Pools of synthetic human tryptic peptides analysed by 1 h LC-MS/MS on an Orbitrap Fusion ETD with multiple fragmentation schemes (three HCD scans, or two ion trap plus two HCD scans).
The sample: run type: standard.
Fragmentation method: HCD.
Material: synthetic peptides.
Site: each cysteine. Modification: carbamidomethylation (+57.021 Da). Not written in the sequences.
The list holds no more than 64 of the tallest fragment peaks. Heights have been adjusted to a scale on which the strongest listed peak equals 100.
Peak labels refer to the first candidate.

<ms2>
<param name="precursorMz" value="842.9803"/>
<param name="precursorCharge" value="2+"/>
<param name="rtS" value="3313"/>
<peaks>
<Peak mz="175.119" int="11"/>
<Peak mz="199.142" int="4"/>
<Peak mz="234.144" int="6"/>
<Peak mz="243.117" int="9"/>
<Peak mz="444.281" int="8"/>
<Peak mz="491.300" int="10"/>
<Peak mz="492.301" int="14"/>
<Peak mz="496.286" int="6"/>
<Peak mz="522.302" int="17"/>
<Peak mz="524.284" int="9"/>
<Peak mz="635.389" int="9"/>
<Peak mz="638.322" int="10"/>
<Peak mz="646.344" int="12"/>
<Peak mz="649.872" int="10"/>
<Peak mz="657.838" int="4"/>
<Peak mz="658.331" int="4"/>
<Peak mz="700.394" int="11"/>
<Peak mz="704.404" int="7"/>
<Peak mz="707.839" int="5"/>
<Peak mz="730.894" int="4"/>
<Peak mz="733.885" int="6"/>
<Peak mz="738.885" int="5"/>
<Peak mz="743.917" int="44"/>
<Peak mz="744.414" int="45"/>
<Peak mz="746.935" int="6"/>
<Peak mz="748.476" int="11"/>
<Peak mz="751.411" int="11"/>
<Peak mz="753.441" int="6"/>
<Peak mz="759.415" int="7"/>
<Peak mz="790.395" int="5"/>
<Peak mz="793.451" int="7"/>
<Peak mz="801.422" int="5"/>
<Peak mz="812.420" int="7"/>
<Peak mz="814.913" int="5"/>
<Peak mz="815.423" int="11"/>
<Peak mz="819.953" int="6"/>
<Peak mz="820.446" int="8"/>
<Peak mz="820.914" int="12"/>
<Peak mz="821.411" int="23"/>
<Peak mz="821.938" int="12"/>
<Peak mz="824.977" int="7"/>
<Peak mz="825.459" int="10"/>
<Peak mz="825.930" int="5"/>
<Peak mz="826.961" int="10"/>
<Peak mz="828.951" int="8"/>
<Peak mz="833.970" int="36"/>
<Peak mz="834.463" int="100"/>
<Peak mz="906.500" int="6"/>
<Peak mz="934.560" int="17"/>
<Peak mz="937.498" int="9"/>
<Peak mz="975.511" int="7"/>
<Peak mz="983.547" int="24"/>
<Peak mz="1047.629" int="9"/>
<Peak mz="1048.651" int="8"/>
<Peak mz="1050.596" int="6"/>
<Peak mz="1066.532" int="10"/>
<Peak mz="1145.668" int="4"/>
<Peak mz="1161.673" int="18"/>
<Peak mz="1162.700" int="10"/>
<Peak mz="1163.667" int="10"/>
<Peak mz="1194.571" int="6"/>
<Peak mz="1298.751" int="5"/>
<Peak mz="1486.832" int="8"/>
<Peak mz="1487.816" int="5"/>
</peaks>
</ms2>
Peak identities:
y1	175.119
y4	522.302
y5	635.389
y6	748.476
y7	934.560
y8	1047.629
y9	1161.673
y10	1298.751
y10(2+)	649.872
y11(2+)	700.394
y12	1486.832
y12(2+)	743.917
y13(2+)	793.451
b2	199.142
b5	524.284
b6	638.322
b7	751.411
b8	937.498
b10	1163.667
b10-H2O	1145.668
a5	496.286
parent-H2O(2+)	833.970
parent-NH3(2+)	834.463
y12(2+) isotope	744.414
Leading candidate: VVSTHNLWLLSFLR (0.99)
Mods: none
Theoretical neutral mass: 1683.9461 Da
Observed mass: 1683.946 Da
Order not fixed by the main ion series: S11-L13